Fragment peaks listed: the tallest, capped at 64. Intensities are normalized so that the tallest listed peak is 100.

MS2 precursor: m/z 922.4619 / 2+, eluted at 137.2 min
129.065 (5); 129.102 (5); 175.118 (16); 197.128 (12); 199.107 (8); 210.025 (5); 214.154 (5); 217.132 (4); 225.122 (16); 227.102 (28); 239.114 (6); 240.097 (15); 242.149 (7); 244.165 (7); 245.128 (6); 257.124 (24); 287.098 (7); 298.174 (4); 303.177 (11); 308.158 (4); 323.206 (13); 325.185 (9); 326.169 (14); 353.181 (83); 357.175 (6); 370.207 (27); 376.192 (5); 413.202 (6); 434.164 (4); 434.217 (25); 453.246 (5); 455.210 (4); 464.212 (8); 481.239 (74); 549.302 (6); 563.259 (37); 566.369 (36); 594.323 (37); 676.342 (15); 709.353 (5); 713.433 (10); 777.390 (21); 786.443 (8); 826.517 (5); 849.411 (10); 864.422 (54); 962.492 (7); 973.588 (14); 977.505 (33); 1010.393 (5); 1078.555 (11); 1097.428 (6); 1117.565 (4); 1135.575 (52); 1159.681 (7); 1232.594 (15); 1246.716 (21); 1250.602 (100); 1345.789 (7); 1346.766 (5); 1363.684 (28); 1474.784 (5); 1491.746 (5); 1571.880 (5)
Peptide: (pyro)-QLQQIDGTLSTIEMQR - 99%
Mass error: -2.9 ppm
Protein: Charged multivesicular body protein 4 (shrb, Q8T0Q4)
Residues: 74-89
Observed mass: 1842.909 Da
Peak annotations: y1 175.118 | y2 303.177 | y3 434.217 | y4 563.259 | y5 676.342 | y6 777.390 | y7 864.422 | y8 977.505 | y9 1078.555 | y10 1135.575 | y11 1250.602 | y12 1363.684 | y13 1491.746 | b2 225.122 | b3 353.181 | b4 481.239 | b5 594.323 | b6 709.353 | y10-H2O 1117.565 | y11-H2O 1232.594 | b4-NH3 464.212 | b8-H2O 849.411 | b9-H2O 962.492 | a2 197.128 | a3 325.185 | a4 453.246 | internal LQ-CO 214.154 | internal LQ 242.149 | internal QQ 257.124 | internal QID 357.175 | internal LQQ 370.207

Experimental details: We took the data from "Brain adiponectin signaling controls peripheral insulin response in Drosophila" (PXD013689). organism=Drosophila melanogaster. Sample details: material: whole larvae lysate; extract: anti-Myc immunoprecipitation. Proteolysis: trypsin. The mass spectrometer was Q Exactive.